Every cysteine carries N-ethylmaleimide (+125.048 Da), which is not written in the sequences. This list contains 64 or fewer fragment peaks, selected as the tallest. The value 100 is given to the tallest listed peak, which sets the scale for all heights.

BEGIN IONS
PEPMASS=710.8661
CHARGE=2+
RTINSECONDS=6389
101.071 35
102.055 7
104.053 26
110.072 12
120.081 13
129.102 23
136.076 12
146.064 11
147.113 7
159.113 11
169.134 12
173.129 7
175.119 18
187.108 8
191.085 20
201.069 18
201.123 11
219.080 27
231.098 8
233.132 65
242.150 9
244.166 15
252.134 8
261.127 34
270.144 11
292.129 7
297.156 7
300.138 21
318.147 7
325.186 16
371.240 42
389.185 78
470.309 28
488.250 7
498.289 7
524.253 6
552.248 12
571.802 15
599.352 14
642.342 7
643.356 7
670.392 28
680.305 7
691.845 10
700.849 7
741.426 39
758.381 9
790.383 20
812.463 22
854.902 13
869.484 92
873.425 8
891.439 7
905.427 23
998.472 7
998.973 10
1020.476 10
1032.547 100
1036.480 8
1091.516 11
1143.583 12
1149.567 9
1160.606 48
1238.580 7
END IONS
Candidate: M(+15.99)LQYGAAAEVPVR
Conf.: confident, 99%
Alternative assignments: none close
PTMs: oxidation on M1
Elemental formula: C62H101N17O19S
Matched intensity: 65%
Backbone bonds with an ion: 10 of 12
From protein: RE33408p (egl, Q7YU43)
Position in protein: 108-120
Residues whose order the peaks leave open: M1-L2, P11-V12
Fragment matches: 175.119 [y(1)] | 371.240 [y(3)] | 470.309 [y(4)] | 599.352 [y(5)] | 670.392 [y(6)] | 741.426 [y(7)] | 812.463 [y(8)] | 869.484 [y(9)] | 1032.547 [y(10)] | 1160.606 [y(11)] | 261.127 [b(2)] | 389.185 [b(3)] | 552.248 [b(4)] | 680.305 [b(6)] | 1143.583 [y(11)-17] | 571.802 [y(11)-18^2] | 325.186 [b(3)-64] | 488.250 [b(4)-64] | 758.381 [b(8)-64] | 233.132 [a(2)] | 524.253 [a(4)] | 242.150 [internal LQ] | 292.129 [internal QY] | 101.071 [imm Q] | 102.055 [imm E] | 104.053 [imm M] | 136.076 [imm Y]
Likely also present: MSVTEGGVQFAETM(+15.99)EGGRPK/3 at m/z 709.67, with 147.113 [y(1)] | 219.080 [b(2)] | 244.166 [y(2)] | 318.147 [b(3)] | 643.356 [y(6)] | 790.383 [y(7)] | 891.439 [y(8)] | 1020.476 [y(9)] | 1036.480 [b(10)] | 1091.516 [y(10)] | 1238.580 [y(11)]

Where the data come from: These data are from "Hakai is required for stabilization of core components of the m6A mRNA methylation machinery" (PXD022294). Taxon: Drosophila melanogaster. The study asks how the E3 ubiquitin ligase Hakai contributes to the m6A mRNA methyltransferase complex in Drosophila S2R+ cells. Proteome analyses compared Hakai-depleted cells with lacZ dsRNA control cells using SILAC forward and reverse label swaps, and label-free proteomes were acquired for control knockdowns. Sample details: strain: S2R+; material: cells; genotype: control knockdown (lacZ dsRNA). Protease for the digest: trypsin. Instrument = Q Exactive Plus; fragmentation = HCD.